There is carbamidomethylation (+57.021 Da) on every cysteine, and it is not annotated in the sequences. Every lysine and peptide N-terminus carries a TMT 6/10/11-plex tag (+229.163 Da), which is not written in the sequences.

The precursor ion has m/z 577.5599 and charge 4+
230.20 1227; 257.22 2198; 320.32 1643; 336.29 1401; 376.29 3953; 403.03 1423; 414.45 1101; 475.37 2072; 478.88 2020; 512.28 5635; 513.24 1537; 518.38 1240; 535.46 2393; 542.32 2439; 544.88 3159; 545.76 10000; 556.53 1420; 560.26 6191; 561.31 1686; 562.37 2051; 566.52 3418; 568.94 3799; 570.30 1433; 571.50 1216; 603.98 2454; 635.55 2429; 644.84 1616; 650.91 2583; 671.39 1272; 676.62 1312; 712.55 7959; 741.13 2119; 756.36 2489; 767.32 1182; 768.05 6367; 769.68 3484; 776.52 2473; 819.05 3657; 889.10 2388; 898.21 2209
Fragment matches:
y2++: 257.22
y4++: 336.29
y1: 376.29
y9+++: 403.03
y6++: 414.45
y11+++: 475.37
y7++: 478.88
y8++: 535.46
b3-H2O or b8-H2O++: 542.32
b3: 560.26
b3 iso1: 561.31
y3: 570.30
y9++: 603.98
b16+++: 644.84
y4: 671.39
b10++: 676.62
y11++: 712.55
b11++: 741.13
b5: 756.36
b12++: 769.68
y12++: 776.52
b13++: 819.05
b15-H2O++: 889.10
b15++: 898.21
Ranked matches:
1. TQTPVQGCHLEGVTGHK | 99%
Modifications: only the fixed ones
Chemical formula: C93[13C]8H165N27[15N]2O30S
Calculated mass: 2306.2207 Da
Error: -4.4 ppm
Intensity explained: 56%
Bond coverage: 12 of 16
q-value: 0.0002
From protein: Endoglin (Eng, A0ABK0LGP3)
Position in protein: 348-364
Precursor neutral mass: 2306.210 Da

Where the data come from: The sample was obtained from Rattus norvegicus. Conditions of this sample: strain: Han Wistar (RjHan:WI); time: 12 weeks on diet; diet: CDAA and CSAA animals mixed in one TMT plex. Cleaved with trypsin. Note that the data were acquired on Orbitrap Fusion Lumos with CID fragmentation. MS2 resolution: low (0.5 m/z tolerance).